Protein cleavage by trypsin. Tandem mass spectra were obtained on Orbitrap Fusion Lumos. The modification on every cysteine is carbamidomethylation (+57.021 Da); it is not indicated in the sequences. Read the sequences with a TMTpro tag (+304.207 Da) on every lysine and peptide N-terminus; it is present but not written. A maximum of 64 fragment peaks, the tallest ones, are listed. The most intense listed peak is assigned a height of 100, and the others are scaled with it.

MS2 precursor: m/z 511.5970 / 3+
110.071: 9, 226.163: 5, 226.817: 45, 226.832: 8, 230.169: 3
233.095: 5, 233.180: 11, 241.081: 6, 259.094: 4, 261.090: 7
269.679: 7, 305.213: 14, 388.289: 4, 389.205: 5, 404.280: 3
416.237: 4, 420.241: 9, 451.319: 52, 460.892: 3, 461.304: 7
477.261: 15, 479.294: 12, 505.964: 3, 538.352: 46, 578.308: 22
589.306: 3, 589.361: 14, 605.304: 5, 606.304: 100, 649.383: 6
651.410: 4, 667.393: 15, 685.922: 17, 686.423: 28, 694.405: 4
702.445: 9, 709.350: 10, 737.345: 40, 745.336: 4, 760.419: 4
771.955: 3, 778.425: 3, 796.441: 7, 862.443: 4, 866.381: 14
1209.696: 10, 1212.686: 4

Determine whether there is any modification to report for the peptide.
Nope.

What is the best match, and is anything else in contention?
DGEMEESK
Estimated confidence: 0.99

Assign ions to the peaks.
y1 2+ at 226.163 | int(EM-CO) at 233.095 | int(EE-H2O) at 241.081 | int(EE) at 259.094 | int(EM) at 261.090 | y2 2+ at 269.679 | intact tag at 305.213 | b1 at 420.241 | y1 at 451.319 | b2 at 477.261 | y2 at 538.352 | a3 at 578.308 | b3 at 606.304 | y3-H2O at 649.383 | y3 at 667.393 | a4 at 709.350 | b4 at 737.345 | y4-H2O at 778.425 | y4 at 796.441 | b5 at 866.381